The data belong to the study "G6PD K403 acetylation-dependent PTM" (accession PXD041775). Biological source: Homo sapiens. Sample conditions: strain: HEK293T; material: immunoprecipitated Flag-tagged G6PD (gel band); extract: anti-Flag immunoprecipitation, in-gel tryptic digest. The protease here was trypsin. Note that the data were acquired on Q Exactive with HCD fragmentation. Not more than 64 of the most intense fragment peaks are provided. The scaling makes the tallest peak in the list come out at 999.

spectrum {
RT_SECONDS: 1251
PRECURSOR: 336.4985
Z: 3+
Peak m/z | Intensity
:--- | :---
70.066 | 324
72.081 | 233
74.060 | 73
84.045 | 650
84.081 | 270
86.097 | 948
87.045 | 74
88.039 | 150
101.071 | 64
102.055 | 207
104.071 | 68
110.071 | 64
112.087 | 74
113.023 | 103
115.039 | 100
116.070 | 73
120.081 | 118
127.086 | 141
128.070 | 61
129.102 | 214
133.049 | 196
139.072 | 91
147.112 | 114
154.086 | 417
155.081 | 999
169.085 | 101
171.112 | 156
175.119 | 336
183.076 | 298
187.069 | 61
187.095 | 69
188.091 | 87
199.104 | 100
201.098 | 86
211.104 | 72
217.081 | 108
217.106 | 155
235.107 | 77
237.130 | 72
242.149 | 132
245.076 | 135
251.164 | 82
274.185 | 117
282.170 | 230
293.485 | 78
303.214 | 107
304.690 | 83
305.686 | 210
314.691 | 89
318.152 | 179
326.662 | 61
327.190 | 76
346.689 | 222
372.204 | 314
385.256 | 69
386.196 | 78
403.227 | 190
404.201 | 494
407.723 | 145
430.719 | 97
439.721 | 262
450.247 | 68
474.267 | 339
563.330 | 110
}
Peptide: EADELM(+15.99)KR
Probability correct: 99%
Elemental formula: C40H70N12O16S
Theoretical neutral mass: 1006.4753 Da
Error: -1.7 ppm
Explained intensity: 45%
Source protein: Glucose-6-phosphate 1-dehydrogenase (G6PD, P11413)
Stretches of unproven order: none
Matched peaks:
y1	175.119
y2	303.214
y3	450.247
y4	563.330
y4++	282.170
y5++	346.689
y6++	404.201
y7++	439.721
y7+++	293.485
y5-CH4SO++	314.691
y6-CH4SO++	372.204
y7-CH4SO++	407.723
y7-H2O++	430.719
b2-H2O	183.076
a1	102.055
imm(E-H2O)	84.045
imm(K-NH3)	84.081
imm(L/I)	86.097
imm(D)	88.039
imm(R-NH3)	112.087